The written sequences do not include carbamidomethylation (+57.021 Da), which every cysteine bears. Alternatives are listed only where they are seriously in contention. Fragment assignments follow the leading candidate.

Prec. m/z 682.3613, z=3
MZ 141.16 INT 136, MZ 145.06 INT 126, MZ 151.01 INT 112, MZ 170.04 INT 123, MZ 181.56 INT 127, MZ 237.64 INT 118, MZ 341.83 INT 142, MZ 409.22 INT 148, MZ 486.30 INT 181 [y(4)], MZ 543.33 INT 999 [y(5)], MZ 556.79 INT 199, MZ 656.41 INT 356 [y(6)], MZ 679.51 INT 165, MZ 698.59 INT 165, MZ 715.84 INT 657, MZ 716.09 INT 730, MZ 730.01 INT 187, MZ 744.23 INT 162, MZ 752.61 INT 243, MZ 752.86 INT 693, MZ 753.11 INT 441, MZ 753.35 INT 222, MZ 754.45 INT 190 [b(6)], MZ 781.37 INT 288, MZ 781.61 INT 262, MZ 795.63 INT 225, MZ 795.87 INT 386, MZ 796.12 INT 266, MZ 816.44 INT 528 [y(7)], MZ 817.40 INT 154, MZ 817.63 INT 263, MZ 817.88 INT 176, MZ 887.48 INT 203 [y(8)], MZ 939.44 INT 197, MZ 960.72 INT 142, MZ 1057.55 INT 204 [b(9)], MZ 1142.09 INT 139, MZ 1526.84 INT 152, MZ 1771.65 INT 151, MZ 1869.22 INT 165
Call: ILREIESTDTACIGPTLR
ID confidence: fairly confident
PTMs: only the fixed ones; Formula: C86H149N25O30S; Theoretical neutral mass: 2044.0623 Da; Matched intensity: 25%; Backbone bonds with an ion: 7 of 17; Organism: Homo sapiens

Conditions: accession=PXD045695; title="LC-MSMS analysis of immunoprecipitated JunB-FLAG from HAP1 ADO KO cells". Taxon: Homo sapiens. Proteins were proteolysed with trypsin. Recorded with HCD fragmentation (instrument: Orbitrap Eclipse).